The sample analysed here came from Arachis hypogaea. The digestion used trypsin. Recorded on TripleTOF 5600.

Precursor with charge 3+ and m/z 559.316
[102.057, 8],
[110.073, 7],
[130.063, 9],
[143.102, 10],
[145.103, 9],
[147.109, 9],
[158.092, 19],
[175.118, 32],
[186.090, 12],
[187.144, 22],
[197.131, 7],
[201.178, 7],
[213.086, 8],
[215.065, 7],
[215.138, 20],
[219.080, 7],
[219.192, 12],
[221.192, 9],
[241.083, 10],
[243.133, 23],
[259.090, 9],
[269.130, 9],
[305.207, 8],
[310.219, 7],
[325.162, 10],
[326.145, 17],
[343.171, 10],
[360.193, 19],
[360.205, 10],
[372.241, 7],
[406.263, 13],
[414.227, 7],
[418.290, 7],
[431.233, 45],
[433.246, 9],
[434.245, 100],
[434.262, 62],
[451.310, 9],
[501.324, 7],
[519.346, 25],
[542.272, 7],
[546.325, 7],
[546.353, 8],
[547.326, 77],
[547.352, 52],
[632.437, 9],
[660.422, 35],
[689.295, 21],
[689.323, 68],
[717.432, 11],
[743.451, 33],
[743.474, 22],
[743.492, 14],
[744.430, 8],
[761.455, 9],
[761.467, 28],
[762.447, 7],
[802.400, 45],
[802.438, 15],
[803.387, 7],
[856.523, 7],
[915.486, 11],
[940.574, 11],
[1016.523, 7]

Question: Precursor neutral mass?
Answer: It comes to 1674.926 Da, via (m/z − 1.00728) × 3.

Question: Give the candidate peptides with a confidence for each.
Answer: [iTRAQ8plex]-ELITILEEAGQR
Conf.: 0.99

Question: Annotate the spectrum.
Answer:
m/z 158.092: y1-NH3
m/z 175.118: y1
m/z 343.171: y3-NH3
m/z 360.205: y3
m/z 406.263: a1
m/z 431.233: y4
m/z 434.262: b1
m/z 519.346: a2
m/z 542.272: y5-H2O
m/z 632.437: a3
m/z 660.422: b3
m/z 689.323: y6
m/z 743.451: b4-H2O
m/z 761.467: b4
m/z 802.400: y7
m/z 915.486: y8
m/z 1016.523: y9

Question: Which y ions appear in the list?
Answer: y1, y3, y4, y6, y7, y8 and y9.

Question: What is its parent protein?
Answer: RNA helicase (Ahy_A08g038947, A0A445BUS5), residues 510 to 521; it is shared, with other genes numbering 1.

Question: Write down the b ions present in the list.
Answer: b1, b3 and b4.